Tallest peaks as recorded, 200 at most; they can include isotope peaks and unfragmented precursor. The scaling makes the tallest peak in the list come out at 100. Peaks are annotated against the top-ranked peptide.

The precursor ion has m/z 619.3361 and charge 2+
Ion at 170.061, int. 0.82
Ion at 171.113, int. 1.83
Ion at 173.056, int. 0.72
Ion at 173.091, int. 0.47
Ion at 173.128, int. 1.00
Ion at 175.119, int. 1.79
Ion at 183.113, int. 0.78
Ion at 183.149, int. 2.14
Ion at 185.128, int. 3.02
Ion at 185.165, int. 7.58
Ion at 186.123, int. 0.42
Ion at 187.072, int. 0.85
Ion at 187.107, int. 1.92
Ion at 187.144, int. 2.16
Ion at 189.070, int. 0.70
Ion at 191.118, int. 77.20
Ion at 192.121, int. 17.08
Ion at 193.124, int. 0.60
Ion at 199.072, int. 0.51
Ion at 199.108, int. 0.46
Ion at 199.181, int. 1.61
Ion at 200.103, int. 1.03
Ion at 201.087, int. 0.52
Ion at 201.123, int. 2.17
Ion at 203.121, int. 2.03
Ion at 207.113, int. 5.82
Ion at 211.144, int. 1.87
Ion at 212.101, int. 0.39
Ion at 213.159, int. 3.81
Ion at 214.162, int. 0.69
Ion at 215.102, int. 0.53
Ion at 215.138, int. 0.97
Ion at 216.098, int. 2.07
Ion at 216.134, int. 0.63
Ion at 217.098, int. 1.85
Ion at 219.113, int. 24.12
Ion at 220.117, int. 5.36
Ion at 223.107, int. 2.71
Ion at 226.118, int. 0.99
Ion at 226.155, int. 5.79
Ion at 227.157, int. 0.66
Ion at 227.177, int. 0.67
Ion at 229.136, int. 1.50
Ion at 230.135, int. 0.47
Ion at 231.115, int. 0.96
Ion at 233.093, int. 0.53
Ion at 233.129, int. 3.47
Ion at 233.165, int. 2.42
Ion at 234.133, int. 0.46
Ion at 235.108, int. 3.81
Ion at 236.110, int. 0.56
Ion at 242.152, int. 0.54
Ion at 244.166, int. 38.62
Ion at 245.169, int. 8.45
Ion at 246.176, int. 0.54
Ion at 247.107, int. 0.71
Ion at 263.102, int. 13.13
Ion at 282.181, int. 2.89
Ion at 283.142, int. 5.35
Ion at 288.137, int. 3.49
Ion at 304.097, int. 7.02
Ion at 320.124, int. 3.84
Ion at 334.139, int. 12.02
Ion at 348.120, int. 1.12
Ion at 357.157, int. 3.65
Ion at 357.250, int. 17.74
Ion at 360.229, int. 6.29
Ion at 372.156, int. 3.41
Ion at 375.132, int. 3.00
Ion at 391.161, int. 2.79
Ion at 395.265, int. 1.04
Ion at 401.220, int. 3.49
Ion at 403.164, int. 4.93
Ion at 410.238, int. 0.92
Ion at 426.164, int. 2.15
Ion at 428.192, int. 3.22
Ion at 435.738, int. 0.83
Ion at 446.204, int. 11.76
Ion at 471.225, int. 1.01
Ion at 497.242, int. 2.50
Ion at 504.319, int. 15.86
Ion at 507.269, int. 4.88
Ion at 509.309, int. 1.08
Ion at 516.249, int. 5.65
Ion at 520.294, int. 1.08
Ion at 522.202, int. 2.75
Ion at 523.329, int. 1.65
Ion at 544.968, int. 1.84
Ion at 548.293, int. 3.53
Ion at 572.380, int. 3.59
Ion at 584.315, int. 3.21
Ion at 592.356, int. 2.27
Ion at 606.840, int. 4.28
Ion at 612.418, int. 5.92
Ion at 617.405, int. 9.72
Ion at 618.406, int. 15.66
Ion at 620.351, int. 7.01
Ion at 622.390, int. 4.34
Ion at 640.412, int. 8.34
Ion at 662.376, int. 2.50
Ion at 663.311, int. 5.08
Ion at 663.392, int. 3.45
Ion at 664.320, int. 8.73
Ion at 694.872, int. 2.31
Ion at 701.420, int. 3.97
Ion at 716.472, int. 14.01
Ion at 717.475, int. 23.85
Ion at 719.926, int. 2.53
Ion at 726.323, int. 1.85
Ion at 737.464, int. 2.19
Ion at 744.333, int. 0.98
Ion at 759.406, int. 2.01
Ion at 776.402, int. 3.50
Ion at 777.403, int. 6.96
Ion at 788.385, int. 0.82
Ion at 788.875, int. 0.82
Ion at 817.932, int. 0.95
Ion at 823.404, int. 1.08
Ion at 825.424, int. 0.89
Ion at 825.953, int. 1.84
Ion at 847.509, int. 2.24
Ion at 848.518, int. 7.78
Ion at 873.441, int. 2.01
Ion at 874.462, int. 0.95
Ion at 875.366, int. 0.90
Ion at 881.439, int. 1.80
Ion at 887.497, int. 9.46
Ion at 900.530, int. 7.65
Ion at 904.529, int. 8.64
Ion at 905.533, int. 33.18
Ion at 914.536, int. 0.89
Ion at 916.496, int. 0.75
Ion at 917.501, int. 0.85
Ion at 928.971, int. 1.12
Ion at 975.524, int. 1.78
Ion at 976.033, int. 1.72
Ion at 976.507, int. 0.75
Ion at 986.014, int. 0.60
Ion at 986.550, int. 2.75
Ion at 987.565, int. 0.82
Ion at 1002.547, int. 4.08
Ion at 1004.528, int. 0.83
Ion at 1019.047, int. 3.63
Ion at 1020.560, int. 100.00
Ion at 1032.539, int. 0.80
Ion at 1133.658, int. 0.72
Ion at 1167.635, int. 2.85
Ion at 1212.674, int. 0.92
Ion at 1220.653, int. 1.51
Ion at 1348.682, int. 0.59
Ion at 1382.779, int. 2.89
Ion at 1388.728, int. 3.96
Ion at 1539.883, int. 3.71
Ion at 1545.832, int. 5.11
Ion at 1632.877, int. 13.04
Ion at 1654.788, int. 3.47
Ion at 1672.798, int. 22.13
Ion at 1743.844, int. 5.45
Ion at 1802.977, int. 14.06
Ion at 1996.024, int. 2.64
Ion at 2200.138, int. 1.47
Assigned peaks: y2 +PK 244.166, y3 +L 357.250, y4 +F 504.319, y5 +L 617.405, y6 +V 716.472, y7 +M 847.509, y8 +G 904.529, b2 +AF 219.113, b3 +D 334.139, b4 +G 391.161, b5 +M 522.202, y2-H2O 226.155, y8-NH3 887.497, b9-H2O 976.507, a2 191.118, int(GMV) 288.137, int(DGM) 304.097, int(FDG) 320.124, int(VLF) 360.229, int(GMVL) 401.220, int(DGMV) 403.164, a2 iso1 192.121, a2 iso2 193.124, b2 iso1 220.117, y2-H2O iso1 227.157, y2 iso1 245.169
Shortlist: {"AFDGMVLFLPK": 0.99}
Elemental formula: C60H92N12O14S; Monoisotopic mass: 1236.6577 Da; Precursor mass error: -0.0 ppm; Intensity explained: 36%; Bonds covered: 8 of 10; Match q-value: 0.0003; Neutral mass: 1236.658 Da

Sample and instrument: The biological source of the sample is Nematostella vectensis. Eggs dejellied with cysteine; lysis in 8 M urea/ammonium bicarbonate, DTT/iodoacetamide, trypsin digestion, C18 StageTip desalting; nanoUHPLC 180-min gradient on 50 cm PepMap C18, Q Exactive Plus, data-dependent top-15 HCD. Peptides were generated by digestion with trypsin. Fragments with a clear isotope pattern were recalculated as singly charged ions.